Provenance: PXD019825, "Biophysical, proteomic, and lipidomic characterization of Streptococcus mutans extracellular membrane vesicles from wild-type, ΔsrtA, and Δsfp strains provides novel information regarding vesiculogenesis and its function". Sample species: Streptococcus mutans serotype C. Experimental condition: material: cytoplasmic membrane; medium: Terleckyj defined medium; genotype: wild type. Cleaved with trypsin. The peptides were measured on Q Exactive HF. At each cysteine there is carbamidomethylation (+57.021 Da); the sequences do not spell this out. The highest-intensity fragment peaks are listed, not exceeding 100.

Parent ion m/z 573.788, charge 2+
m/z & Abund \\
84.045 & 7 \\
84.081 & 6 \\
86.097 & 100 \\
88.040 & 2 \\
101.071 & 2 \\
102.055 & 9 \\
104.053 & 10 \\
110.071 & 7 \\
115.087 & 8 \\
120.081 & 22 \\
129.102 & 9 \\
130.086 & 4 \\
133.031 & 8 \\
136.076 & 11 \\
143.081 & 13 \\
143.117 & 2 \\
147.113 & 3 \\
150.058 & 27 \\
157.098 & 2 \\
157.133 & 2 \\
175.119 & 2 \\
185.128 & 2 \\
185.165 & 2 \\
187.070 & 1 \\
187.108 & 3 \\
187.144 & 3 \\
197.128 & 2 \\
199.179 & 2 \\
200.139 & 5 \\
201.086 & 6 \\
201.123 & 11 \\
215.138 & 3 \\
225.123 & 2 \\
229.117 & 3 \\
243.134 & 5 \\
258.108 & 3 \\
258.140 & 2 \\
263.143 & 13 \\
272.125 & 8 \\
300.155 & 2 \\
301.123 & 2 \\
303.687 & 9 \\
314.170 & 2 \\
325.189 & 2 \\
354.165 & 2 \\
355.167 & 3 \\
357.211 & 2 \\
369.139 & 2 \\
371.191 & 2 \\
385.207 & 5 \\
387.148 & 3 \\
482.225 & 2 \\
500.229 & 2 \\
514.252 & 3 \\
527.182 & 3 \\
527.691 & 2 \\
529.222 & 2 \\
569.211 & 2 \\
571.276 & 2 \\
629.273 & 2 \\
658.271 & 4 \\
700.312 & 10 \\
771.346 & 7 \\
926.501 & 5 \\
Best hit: AAEIEADAILM
Estimated confidence: very strong
Not ruled out: none found
Modified residues: none
Formula: C49H83N11O18S
Monoisotopic mass: 1145.5638 Da
Bonds covered: 8 of 10
Protein's organism: Streptococcus mutans
Measured neutral mass: 1145.561 Da
Termini: one end was not made by the enzyme
Assigned peaks: 84.045 E-H2O immonium | 86.097 L/I immonium | 88.040 D immonium | 102.055 E immonium | 104.053 M immonium | 115.087 a2+ | 143.081 b2+ | 150.058 y1+ | 157.133 internal AI-CO | 185.128 internal AI | 187.070 internal AD | 201.086 internal AE | 215.138 internal EI-CO | 225.123 internal EI-H2O | 243.134 internal EI | 258.108 internal ADA | 263.143 y2+ | 272.125 b3+ | 300.155 internal DAI | 314.170 internal AEI | 357.211 a4+ | 371.191 internal ADAI | 385.207 b4+ | 387.148 internal EADA | 514.252 b5+ | 700.312 b7+ | 771.346 b8+